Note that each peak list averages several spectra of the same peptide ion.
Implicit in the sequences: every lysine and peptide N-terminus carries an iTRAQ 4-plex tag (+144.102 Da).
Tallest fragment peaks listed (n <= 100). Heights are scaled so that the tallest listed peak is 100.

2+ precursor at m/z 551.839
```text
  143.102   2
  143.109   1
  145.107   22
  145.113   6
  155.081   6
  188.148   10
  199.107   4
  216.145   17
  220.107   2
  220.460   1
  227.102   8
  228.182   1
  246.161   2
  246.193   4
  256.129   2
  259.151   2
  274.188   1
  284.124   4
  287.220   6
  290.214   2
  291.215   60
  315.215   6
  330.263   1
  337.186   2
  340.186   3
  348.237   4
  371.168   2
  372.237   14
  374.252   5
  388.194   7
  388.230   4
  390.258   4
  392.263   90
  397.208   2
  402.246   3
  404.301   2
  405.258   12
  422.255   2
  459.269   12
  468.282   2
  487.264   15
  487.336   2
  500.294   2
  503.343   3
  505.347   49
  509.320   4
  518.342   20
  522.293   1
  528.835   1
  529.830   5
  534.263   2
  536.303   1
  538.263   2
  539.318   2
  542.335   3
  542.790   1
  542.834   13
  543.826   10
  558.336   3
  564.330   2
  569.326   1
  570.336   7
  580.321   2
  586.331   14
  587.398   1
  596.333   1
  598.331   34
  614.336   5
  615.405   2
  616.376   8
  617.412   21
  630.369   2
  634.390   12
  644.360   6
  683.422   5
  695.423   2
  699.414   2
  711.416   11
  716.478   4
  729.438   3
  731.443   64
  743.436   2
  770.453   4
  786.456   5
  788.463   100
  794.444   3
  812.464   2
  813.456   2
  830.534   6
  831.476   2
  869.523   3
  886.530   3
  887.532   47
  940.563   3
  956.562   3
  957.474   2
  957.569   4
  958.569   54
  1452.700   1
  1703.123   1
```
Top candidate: AVGPEITK
Estimated confidence: very high
Mods: only the fixed ones; Elemental formula: C44[13C]6H87N11[15N]2O14; Intensity explained: 65%; Bond coverage: 7 of 7; Order taken from the database: none
Identified fragments:
145.107	intact tag
155.081	int. GP
199.107	int. PE-CO
216.145	b1
227.102	int. PE
274.188	y1-NH3
284.124	int. GPE
287.220	a2
291.215	y1
315.215	b2
340.186	int. PEI
372.237	b3
374.252	y2-H2O
392.263	y2
397.208	int. GPEI
487.336	y3-H2O
505.347	y3
542.834	precursor-H2O++
570.336	a5
580.321	b5-H2O
598.331	b5
616.376	y4-H2O
634.390	y4
683.422	a6
711.416	b6
731.443	y5
770.453	y6-H2O
788.463	y6
812.464	b7
813.456	b7 13C
869.523	y7-H2O
887.532	y7

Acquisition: Sample organism: Plasmodium falciparum. Fragmentation was done with HCD.